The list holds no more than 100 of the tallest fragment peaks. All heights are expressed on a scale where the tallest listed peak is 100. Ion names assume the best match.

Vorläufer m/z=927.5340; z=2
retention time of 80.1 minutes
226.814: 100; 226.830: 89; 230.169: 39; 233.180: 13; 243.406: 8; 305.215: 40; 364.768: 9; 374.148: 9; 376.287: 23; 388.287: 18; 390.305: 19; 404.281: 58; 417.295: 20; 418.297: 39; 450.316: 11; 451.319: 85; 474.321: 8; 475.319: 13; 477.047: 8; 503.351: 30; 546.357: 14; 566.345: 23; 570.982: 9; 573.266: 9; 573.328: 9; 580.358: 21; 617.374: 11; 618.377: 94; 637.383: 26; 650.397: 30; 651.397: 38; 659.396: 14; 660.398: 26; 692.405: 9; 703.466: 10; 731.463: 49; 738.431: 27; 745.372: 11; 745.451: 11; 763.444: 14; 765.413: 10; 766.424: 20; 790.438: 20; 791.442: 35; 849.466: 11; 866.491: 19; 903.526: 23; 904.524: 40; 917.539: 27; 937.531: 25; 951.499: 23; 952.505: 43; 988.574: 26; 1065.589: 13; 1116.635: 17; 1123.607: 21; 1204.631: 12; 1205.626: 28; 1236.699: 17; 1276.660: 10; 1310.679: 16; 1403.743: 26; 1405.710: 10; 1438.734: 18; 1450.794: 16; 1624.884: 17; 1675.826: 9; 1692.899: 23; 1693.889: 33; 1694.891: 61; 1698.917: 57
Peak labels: [(305.22, "cleaved tag"), (376.29, "a1"), (404.28, "b1"), (451.32, "y1"), (503.35, "b2"), (566.35, "y2"), (618.38, "b3"), (637.38, "y3"), (703.47, "a4"), (731.46, "b4"), (738.43, "y4"), (849.47, "y5-NH3"), (866.49, "y5"), (917.54, "b5"), (937.53, "y6"), (988.57, "b6"), (1116.64, "b7"), (1123.61, "y7"), (1236.70, "y8"), (1403.74, "b10"), (1450.79, "y10")]
Ranked matches:
1. [+304.2071]-VVDIWAQTADK[+304.2071]	very high
Modifications: a TMTpro tag on the N-terminus and a TMTpro tag on K11 | Error: -0.5 ppm | Intensity explained: 37% | Protein match: DNA-directed RNA polymerase subunit beta' (rpoC, Q6MJ10) | Position in protein: 669-679 | Neutral mass: 1853.053 Da
Probably co-isolated: [+304.2071]-IGANMIWDAEK[+304.2071], 2+, precursor 928.51. Ions: b2 475.32, b3 546.36, y2 580.36, y3 651.40, b4 660.40, y4 766.42, b5 791.44, b6 904.52, y5 952.51, y6 1065.59, b8 1205.63, b9 1276.66, y8 1310.68, b10 1405.71, y10 1438.73

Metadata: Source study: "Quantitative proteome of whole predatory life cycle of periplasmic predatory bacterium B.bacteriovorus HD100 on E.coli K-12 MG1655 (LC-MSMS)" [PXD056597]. Species of origin: Bdellovibrio bacteriovorus HD100. Experimental condition: strain: HD100 and K-12 MG1655; material: cell pellet; genotype: wild type; medium: Ca/HEPES buffer. Proteolysis: trypsin. Instrument | Orbitrap Fusion Lumos.